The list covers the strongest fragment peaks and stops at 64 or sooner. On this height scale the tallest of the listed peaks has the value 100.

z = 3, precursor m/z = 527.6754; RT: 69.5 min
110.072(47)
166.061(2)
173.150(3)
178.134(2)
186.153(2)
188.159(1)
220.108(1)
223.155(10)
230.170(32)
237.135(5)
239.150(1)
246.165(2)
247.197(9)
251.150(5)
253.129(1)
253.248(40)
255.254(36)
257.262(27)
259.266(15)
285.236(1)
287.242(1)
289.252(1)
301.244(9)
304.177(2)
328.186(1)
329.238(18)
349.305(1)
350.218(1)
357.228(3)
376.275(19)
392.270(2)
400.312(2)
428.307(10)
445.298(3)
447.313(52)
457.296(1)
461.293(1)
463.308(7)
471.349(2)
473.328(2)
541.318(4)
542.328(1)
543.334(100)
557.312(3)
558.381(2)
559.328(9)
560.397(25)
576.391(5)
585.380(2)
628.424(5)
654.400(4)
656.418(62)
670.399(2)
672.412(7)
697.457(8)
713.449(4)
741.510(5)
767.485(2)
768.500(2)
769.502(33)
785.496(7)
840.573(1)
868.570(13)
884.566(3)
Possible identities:
* [TMT6plex]-VVDLIVH[Oxidation]IAK[TMT6plex] (70%)
* none of these (30%)
Fragment assignments:
mz,ion
110.072,H immonium
230.170,cleaved tag
253.129,internal-VH[Oxidation]
301.244,a1
328.186,internal-VDL
329.238,b1
357.228,y4^2+
376.275,y1
400.312,a2
428.307,b2
447.313,y2
463.308,y6^2+
543.334,b3
560.397,y3
628.424,a4
656.418,b4
713.449,y4
741.510,a5
769.502,b5
840.573,a6
868.570,b6

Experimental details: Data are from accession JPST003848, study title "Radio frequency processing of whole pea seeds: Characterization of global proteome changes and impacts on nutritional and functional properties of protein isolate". Taxonomy: Lathyrus oleraceus subsp. oleraceus. Sample details: material: seed protein isolate. Enzymatic digestion was performed using trypsin. What were the spectra measured on? Q Exactive.